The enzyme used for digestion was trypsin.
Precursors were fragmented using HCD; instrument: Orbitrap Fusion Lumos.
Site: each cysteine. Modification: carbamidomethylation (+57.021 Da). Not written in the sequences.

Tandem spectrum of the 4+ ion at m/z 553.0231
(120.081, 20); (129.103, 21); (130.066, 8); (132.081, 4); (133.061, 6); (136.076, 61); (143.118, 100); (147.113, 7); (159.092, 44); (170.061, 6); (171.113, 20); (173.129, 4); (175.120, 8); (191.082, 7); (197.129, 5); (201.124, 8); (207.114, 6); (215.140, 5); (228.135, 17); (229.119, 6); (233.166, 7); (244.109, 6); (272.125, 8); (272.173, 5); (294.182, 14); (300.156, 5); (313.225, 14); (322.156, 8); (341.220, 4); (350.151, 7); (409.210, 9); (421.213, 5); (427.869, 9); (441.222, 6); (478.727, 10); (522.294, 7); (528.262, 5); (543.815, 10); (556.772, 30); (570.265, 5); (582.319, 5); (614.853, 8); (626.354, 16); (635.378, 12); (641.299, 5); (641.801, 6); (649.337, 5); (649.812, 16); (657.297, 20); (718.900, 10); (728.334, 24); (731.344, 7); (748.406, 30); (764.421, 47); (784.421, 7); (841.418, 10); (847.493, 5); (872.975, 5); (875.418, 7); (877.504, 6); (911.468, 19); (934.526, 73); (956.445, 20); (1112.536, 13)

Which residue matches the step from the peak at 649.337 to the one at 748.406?
Peak-to-peak difference 99.069; matches valine (V), residue mass 99.068.

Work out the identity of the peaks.
175.12 y1+; 441.22 y3+; 570.27 y4+; 657.30 y5+; 728.33 y6+; 841.42 y7+; 421.21 y7++; 956.45 y8+; 478.73 y8++; 528.26 y9++; 1112.54 y10+; 556.77 y10++; 649.81 y11++; 731.34 y12++; 649.34 b5+; 748.41 b6+; 911.47 b7+; 641.30 y11-NH3++; 272.13 int GVD; 300.16 int DLA; 120.08 imm F; 136.08 imm Y; 159.09 imm W; 641.80 y11-NH3++ 13C

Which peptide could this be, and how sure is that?
KFEFPVYWGVDLASEHER
ID confidence: very high
Likely also present: GIGIELIDFK/2 at m/z 552.82, with 147.11 y1+; 171.11 b2+; 228.14 b3+; 294.18 y2+; 341.22 b4+; 409.21 y3+; 522.29 y4+; 635.38 y5+; 764.42 y6+; 877.50 y7+; 934.53 y8+